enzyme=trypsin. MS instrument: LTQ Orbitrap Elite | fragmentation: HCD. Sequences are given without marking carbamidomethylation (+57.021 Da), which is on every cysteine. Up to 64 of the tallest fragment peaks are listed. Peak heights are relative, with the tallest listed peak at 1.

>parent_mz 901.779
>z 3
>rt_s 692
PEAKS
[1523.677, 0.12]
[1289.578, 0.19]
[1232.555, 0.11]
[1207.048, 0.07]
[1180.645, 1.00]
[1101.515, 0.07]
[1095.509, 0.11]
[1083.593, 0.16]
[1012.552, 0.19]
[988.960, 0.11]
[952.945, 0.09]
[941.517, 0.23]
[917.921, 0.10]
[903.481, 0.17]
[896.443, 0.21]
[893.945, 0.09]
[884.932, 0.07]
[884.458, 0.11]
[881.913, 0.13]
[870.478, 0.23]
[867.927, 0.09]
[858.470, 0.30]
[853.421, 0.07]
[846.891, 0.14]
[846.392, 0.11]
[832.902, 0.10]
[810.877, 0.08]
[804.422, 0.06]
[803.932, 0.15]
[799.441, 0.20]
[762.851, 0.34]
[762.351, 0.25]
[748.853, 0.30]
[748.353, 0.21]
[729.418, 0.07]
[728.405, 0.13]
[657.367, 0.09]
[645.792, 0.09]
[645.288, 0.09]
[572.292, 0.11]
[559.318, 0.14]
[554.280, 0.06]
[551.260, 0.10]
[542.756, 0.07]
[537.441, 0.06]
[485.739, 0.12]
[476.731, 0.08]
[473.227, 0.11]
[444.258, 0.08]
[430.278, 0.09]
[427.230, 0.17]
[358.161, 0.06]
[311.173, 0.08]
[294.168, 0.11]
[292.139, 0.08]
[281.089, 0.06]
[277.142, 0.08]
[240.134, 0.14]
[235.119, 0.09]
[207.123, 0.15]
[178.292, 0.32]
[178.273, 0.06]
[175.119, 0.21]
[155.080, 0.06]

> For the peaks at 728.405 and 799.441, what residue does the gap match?
The distance between the peaks is 71.036, which fits the residue mass of alanine (A), 71.037.

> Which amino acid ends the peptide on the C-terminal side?
Arginine, symbol R.

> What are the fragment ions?
175.119 -> y1+ +R; 444.258 -> y4+ +PAT; 657.367 -> y7+ +AAA; 728.405 -> y8+ +A; 799.441 -> y9+ +A; 870.478 -> y10+ +A; 941.517 -> y11+ +A; 1012.552 -> y12+ +A; 1083.593 -> y13+ +A; 1180.645 -> y14+ +P; 294.168 -> b2+ +HR; 277.142 -> b5++ +TAS; 485.739 -> b9++; 1101.515 -> b10+ +M; 551.260 -> b10++; 1232.555 -> b11+ +M; 1289.578 -> b12+ +G; 645.288 -> b12++; 1523.677 -> b14+ +PH; 762.351 -> b14++; 810.877 -> b15++ +P; 846.392 -> b16++ +A; 881.913 -> b17++ +A; 952.945 -> b19++ +AA; 427.230 -> y4-NH3+; 476.731 -> b9-H2O++; 542.756 -> b10-NH3++; 155.080 -> int(GP); 207.123 -> int(PH-CO); 235.119 -> int(PH); 240.134 -> int(PAA); 292.139 -> int(GPH); 311.173 -> int(PAAA); 645.792 -> b12++ M+1; 762.851 -> b14++ M+1; 846.891 -> b16++ M+1

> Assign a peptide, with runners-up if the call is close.
HRTASTSTQMMGPHPAAAAAAAAAPATR 99%

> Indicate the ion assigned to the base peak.
That's y14+ at m/z 1180.645, in other words the last 14 residues (PAAAAAAAAAPATR), charge 1+.

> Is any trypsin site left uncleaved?
1, after R2.

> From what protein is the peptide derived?
Polyadenylate-binding protein (Pabpc6, Q9D4E6), residues 486 to 513.